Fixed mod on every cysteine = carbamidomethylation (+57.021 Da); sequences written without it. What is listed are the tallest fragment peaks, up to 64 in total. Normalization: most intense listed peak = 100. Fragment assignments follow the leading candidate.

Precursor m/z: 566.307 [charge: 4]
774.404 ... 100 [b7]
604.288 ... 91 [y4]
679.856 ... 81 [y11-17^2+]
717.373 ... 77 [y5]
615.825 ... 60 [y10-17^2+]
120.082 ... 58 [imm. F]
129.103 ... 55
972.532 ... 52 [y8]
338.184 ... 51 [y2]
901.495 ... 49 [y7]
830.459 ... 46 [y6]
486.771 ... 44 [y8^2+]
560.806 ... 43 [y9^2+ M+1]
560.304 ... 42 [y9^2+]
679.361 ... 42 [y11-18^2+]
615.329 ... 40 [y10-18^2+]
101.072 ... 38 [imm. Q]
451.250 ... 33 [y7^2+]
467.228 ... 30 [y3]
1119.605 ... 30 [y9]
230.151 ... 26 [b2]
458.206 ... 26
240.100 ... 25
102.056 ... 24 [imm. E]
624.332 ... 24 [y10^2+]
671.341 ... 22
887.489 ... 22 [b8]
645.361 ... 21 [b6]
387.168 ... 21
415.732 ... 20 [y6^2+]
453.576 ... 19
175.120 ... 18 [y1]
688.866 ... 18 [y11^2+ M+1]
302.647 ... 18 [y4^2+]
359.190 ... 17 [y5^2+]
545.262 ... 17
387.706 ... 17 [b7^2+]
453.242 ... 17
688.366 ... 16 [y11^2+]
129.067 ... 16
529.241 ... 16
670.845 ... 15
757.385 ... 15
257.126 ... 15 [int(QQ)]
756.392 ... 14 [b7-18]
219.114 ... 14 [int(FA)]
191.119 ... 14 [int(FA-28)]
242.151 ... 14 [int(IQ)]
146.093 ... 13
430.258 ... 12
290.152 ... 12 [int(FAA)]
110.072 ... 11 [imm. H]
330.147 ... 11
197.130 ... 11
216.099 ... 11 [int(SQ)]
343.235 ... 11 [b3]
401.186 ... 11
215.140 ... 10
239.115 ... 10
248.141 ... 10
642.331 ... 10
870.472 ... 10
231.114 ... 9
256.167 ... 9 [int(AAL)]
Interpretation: TKLSSQEIQQFAALLHEYR
Conf.: confident
Mods: none
Theoretical neutral mass: 2261.1804 Da
Cleavages seen: 15 of 18
Source protein: Cerebral cavernous malformations 2 protein (CCM2, Q9BSQ5)
Residues: 308-326
Species: Homo sapiens
Measured neutral mass: 2261.199 Da
Residues the ladder does not order: T1-K2, S4-Q6

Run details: Biological source: Homo sapiens. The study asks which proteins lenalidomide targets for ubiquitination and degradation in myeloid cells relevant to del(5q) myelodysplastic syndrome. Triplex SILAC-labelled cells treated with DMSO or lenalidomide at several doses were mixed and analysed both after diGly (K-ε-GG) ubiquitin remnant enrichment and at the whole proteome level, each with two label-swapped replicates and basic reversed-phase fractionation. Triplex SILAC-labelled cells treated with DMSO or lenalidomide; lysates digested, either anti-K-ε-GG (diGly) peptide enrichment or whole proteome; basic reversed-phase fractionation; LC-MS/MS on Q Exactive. Experimental condition: extract: whole proteome; method: triplex SILAC (light/medium/heavy), basic reversed-phase fractionation, Q Exactive; silac mix: light DMSO, medium lenalidomide 1 uM, heavy lenalidomide 10 uM; fraction: 20. Digest: trypsin. For these spectra the fragmentation method was HCD.